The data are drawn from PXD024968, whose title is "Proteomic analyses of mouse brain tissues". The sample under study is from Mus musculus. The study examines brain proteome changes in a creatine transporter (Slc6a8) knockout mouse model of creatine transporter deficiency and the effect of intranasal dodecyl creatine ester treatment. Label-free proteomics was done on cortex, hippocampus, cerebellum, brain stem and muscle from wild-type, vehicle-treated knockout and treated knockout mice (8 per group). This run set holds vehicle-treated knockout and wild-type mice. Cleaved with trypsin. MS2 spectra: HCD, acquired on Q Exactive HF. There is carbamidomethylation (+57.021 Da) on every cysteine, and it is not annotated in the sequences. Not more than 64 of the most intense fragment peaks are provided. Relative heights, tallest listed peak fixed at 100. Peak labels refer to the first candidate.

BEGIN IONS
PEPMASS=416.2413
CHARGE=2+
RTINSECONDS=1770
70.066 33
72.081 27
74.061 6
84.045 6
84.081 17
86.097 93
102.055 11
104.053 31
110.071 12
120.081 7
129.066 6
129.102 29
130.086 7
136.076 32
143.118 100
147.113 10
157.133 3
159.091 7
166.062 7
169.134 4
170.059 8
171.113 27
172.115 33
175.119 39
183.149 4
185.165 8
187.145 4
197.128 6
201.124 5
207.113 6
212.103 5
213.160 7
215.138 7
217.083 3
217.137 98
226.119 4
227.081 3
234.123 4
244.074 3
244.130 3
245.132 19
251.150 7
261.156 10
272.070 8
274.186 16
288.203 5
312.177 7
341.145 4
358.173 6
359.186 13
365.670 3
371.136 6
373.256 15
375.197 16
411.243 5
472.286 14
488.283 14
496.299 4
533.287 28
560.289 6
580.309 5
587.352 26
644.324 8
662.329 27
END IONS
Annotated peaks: y1+ 147.113 | y2+ 261.156 | y3+ 375.197 | y4+ 488.283 | y5+ 587.352 | b2+ 245.132 | y1-H2O+ 129.102 | y1-NH3+ 130.086 | y2-NH3+ 244.130 | y3-NH3+ 358.173 | a2+ 217.137 | immonium V 72.081 | immonium K-NH3 84.081 | immonium L/I 86.097 | immonium M 104.053
Proposed sequence: MIVLNNK
ID confidence: 99%
Calculated monoisotopic mass: 830.4684 Da | Matched intensity: 41% | Bond coverage: 5 of 6 | Protein: SH3 and cysteine-rich domain-containing protein 3 (Stac3, Q8BZ71) | Taxon: Mus musculus | Stretches of unproven order: M1-I2